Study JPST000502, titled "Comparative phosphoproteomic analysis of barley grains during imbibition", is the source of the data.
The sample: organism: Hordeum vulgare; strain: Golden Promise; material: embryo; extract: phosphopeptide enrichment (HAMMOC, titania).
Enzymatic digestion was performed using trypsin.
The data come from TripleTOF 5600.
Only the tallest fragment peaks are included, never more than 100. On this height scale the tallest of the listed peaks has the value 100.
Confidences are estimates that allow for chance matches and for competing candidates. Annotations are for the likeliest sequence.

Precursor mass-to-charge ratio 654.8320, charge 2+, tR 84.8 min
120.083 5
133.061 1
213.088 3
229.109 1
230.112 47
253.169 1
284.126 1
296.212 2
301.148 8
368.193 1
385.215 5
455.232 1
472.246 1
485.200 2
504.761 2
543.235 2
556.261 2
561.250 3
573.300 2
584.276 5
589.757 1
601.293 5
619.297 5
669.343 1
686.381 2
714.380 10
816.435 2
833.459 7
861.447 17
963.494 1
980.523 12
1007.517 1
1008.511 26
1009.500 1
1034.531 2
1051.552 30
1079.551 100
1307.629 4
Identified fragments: 133.061 = y1 | 230.112 = y2 | 301.148 = y3 | 385.215 = b3 | 472.246 = b4 | 601.293 = b5 | 714.380 = b6 | 861.447 = b7 | 1008.511 = b8 | 504.761 = b8^2 | 1079.551 = b9 | 213.088 = y2-NH3 | 284.126 = y3-NH3 | 253.169 = b2-NH3 | 368.193 = b3-NH3 | 455.232 = b4-NH3 | 584.276 = b5-NH3 | 573.300 = a5 | 686.381 = a6 | 980.523 = a8 | 1051.552 = a9 | 120.083 = immonium F
Candidate: RLDSEIFFAPN - 75%; alternatively RIDSEIFFAPN - 25%
Neutral mass: 1307.649 Da